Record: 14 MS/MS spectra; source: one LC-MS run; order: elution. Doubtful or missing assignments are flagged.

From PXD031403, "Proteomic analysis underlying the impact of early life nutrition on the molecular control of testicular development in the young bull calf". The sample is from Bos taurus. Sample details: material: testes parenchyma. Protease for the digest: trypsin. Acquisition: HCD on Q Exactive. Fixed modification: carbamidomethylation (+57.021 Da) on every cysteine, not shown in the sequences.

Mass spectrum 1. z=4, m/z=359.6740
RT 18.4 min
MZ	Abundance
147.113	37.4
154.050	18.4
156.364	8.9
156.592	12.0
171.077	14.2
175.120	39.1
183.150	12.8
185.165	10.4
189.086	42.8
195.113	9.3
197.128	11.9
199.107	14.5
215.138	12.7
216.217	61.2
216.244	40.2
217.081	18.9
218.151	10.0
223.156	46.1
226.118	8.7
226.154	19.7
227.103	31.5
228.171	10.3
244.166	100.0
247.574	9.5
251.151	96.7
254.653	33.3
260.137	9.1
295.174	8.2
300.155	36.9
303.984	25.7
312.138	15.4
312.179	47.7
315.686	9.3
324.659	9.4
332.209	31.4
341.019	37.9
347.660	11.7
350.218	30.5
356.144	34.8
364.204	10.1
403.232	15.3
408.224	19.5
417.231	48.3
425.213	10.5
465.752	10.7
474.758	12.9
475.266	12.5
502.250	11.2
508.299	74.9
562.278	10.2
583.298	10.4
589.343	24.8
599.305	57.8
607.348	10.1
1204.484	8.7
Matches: {"SELNHM[Oxidation]AEPVHR": 0.60, "something else": 0.40}
Assigned peaks:
175.12: y1
312.18: y2
156.59: y2^2
508.30: y4
254.65: y4^2
217.08: b2
356.14: b6-NH3^2
189.09: a2

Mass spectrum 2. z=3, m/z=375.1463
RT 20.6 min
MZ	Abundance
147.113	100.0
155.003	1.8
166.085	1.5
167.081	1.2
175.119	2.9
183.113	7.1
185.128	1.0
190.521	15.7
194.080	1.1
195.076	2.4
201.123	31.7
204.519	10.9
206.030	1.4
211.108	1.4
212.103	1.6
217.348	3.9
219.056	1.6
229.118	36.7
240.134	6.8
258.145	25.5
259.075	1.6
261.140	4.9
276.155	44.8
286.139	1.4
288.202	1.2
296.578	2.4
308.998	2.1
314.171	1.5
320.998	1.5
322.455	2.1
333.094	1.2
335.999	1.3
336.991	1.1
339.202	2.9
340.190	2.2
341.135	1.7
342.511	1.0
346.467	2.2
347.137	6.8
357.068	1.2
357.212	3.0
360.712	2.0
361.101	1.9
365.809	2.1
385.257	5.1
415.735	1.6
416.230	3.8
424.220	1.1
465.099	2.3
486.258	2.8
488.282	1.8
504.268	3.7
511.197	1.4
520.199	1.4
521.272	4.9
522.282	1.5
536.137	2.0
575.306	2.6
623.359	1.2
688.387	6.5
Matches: none found

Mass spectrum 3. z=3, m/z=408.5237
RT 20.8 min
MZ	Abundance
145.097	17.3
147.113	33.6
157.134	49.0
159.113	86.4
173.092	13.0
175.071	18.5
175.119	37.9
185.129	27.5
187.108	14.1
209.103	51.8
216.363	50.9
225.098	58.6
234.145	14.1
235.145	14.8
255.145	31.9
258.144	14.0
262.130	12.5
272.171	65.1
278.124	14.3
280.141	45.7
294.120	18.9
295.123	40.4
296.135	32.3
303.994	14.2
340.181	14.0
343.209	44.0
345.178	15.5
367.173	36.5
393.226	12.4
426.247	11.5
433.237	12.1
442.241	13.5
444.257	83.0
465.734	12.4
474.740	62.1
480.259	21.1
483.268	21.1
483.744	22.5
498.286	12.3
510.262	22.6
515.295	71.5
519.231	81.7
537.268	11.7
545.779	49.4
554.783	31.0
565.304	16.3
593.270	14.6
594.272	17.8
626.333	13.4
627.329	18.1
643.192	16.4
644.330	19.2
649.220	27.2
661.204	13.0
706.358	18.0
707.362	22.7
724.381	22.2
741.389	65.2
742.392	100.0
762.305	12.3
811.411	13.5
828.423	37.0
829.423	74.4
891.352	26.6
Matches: unidentified

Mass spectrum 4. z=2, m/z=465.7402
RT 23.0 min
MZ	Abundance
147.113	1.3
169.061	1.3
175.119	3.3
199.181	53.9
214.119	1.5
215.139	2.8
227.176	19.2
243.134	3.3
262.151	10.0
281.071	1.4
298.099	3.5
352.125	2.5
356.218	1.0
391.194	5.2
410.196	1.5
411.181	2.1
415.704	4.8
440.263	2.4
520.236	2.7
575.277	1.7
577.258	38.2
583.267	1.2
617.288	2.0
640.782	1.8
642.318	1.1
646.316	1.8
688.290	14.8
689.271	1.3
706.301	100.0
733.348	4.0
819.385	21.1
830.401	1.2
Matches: unknown
Some peaks fit a peptide that may have been co-isolated: LLEGEESR [z=2] - y1 175.12, b2 227.18, y2 262.15, b3 356.22, y3 391.19, y4 520.24, y5 577.26, y6 706.30, y7 819.39

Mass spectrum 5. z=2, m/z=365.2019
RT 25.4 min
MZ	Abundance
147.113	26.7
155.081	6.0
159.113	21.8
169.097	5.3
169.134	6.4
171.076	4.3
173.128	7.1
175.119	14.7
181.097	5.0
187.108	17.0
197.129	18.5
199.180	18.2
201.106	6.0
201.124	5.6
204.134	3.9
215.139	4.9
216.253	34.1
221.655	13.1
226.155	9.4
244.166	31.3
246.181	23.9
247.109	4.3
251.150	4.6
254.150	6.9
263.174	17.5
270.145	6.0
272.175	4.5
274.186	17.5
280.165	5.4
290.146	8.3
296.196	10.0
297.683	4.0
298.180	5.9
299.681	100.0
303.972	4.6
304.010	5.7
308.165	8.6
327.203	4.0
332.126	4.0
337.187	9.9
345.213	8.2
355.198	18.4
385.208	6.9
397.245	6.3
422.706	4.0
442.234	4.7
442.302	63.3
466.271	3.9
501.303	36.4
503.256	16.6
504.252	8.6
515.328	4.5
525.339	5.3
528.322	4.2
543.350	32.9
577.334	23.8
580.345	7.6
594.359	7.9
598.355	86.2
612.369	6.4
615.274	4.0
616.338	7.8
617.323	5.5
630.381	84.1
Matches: {"MPGVTPK": 0.80, "something else": 0.20}
Assigned peaks:
147.11: y1
244.17: y2
345.21: y3
501.30: y5
598.36: y6
299.68: y6^2
226.16: y2-H2O
327.20: y3-H2O
580.35: y6-H2O
201.11: a2
254.15: PGV internal
355.20: PGVT internal
Probable co-eluting peptide: VSTPVVK [z=2] - b2 187.11, y2 246.18, b4 385.21, y4 442.30, y5 543.35, y6 630.38

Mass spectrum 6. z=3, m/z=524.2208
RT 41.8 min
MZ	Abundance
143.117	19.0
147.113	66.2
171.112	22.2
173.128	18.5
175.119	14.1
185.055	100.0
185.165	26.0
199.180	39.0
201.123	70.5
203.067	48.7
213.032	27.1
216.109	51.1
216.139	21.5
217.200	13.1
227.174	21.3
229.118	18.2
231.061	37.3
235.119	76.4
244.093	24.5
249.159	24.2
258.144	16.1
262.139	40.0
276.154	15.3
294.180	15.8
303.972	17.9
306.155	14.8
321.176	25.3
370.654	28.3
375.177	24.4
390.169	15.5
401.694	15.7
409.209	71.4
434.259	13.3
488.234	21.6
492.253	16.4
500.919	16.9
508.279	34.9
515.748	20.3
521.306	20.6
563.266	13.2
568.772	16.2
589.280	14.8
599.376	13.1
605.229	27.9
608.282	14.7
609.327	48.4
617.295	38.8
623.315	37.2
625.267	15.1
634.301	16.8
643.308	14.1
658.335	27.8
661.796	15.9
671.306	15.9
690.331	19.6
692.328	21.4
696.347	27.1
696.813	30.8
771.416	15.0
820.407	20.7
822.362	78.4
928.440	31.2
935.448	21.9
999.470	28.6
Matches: not identified

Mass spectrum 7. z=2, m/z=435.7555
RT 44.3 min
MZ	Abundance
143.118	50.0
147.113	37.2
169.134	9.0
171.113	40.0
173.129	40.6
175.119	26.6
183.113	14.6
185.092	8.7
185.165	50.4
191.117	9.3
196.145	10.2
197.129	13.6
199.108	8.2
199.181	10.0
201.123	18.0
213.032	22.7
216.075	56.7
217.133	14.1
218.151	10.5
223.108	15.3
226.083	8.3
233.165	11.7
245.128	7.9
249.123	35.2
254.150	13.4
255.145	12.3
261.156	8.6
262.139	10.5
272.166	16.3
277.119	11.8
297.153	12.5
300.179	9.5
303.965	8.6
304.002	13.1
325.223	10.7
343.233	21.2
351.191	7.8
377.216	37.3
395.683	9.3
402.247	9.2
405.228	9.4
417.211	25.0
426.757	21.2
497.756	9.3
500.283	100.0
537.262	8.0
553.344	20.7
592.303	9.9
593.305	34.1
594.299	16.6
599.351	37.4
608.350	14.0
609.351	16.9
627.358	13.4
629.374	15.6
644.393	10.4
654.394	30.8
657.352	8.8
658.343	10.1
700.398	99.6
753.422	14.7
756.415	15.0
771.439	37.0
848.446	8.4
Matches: {"VALSPGGAAK": 0.65, "something else": 0.35}
Assigned peaks:
147.11: y1
218.15: y2
500.28: y6
700.40: y8
771.44: y9
171.11: b2
201.12: y2-NH3
753.42: y9-H2O
377.22: y9-H2O^2
143.12: a2

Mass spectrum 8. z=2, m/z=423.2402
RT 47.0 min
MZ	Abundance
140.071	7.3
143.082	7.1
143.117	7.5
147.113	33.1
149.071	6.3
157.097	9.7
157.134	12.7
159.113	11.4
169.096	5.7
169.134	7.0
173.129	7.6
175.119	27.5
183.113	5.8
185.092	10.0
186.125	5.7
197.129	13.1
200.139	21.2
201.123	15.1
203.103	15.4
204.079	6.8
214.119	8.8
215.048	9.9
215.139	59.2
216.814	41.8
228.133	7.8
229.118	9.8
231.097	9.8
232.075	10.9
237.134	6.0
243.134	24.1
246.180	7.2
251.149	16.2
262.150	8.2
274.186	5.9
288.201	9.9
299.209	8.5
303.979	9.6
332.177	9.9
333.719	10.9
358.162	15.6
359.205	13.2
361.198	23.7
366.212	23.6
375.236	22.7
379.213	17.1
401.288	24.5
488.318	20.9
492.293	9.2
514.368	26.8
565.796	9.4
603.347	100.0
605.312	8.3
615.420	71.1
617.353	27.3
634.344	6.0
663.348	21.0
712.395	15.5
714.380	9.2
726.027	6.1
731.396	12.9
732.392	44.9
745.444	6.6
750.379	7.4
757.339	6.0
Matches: {"LEDILSR": 0.90}
Assigned peaks:
175.12: y1
262.15: y2
375.24: y3
488.32: y4
603.35: y5
732.39: y6
243.13: b2
358.16: b3
714.38: y6-H2O
215.14: a2

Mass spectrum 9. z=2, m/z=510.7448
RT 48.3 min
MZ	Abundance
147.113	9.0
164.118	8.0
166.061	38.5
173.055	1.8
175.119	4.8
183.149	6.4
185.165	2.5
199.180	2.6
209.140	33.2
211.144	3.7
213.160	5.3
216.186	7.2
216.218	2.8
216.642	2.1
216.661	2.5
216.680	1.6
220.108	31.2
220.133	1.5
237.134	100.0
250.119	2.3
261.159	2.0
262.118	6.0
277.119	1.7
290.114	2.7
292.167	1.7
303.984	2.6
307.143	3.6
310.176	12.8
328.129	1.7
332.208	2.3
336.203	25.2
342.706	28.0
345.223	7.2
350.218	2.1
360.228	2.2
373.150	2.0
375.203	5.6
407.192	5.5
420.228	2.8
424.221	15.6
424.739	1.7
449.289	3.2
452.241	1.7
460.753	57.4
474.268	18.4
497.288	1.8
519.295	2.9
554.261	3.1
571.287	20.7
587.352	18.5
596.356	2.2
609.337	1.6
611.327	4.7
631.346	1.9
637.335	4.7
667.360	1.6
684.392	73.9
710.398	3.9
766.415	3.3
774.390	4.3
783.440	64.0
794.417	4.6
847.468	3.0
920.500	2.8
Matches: not identified
Some peaks fit a peptide that may have been co-isolated: VHVIFNYK [z=2] - y1 147.11, b2 237.13, y2 310.18, b3 336.20, y3 424.22, b4 449.29, y4 571.29, b5 596.36, b6 710.40, y6 783.44, y7 920.50

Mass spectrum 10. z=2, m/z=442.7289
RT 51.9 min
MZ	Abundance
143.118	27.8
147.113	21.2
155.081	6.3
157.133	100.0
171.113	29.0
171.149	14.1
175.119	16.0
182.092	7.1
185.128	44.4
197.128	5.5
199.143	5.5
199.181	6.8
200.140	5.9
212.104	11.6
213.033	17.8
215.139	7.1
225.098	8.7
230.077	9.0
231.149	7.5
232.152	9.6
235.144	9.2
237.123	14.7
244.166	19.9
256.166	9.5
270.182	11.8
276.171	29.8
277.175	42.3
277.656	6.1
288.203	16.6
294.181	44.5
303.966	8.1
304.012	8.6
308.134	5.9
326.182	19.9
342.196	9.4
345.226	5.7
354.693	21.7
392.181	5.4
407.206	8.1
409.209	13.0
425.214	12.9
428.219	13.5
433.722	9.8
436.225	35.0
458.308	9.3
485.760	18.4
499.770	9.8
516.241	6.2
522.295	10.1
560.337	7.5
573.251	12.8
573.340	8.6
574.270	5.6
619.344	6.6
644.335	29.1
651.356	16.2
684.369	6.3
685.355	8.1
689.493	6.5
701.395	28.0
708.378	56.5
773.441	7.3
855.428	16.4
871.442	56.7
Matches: {"QAYLDFK": 0.90}
Assigned peaks:
147.11: y1
294.18: y2
409.21: y3
522.30: y4
685.36: y5
276.17: y2-H2O
392.18: y3-NH3
182.09: b2-H2O
433.72: p-H2O^2

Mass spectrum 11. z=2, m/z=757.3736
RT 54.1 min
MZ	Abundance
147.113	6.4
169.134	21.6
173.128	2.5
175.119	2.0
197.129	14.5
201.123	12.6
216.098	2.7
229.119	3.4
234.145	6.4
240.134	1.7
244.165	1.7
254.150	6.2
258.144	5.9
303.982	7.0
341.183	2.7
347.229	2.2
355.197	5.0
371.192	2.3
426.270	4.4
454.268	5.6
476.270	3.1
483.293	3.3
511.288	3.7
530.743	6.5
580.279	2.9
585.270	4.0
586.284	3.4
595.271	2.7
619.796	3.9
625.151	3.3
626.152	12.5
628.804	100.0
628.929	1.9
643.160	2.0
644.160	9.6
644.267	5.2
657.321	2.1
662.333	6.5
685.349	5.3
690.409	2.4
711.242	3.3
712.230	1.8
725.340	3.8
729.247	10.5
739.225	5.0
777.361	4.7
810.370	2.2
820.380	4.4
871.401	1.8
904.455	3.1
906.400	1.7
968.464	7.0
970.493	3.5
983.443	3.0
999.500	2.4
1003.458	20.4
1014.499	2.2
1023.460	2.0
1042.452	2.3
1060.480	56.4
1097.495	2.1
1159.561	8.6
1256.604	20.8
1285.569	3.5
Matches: not identified

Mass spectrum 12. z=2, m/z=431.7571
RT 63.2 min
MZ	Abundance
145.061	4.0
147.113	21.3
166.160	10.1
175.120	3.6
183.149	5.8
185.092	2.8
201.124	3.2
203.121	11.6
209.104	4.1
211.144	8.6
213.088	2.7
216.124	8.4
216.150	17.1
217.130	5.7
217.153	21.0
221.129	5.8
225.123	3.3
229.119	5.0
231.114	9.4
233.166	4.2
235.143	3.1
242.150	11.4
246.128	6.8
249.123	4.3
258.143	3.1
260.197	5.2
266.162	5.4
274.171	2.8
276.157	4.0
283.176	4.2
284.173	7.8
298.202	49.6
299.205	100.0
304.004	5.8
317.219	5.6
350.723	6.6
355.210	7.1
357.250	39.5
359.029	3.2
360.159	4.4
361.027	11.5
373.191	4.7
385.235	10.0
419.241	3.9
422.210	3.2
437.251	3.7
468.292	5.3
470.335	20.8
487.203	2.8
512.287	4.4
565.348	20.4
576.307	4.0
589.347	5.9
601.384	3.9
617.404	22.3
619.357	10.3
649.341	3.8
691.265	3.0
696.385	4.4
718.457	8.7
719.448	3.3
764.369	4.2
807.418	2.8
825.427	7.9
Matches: {"GSTFLPLK": 0.90}
Assigned peaks:
147.11: y1
260.20: y2
357.25: y3
470.34: y4
617.40: y5
718.46: y6
145.06: b2
350.72: y6-H2O^2

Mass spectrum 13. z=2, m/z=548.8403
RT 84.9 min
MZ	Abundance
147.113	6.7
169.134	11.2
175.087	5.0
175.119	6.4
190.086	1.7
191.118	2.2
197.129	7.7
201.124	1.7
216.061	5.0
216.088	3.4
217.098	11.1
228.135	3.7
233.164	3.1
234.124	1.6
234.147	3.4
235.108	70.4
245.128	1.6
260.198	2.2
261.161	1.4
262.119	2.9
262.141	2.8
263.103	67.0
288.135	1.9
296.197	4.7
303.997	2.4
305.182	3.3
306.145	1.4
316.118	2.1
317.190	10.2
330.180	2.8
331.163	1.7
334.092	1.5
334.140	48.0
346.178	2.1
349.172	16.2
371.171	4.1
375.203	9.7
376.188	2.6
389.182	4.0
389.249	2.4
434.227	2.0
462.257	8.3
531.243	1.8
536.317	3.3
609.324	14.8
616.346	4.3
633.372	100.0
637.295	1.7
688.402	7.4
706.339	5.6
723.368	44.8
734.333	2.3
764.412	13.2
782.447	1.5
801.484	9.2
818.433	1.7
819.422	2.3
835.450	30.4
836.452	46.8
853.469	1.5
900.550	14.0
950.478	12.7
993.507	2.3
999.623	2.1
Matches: unknown
Some peaks fit a peptide that may have been co-isolated: DFINFISDK [z=2] - y1 147.11, y2 262.14, b2 263.10, y3 349.17, b3 376.19, y4 462.26, y5 609.32, b5 637.30, y6 723.37, y7 836.45

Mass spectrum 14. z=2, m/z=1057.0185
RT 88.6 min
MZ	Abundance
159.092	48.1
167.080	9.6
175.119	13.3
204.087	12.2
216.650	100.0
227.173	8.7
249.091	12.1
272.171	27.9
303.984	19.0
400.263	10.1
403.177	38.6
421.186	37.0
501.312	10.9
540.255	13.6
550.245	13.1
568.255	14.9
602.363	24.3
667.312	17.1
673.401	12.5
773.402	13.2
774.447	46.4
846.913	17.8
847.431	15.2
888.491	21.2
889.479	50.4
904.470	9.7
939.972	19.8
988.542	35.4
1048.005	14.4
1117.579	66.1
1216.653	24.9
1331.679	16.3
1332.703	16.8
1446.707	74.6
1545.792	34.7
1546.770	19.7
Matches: not identified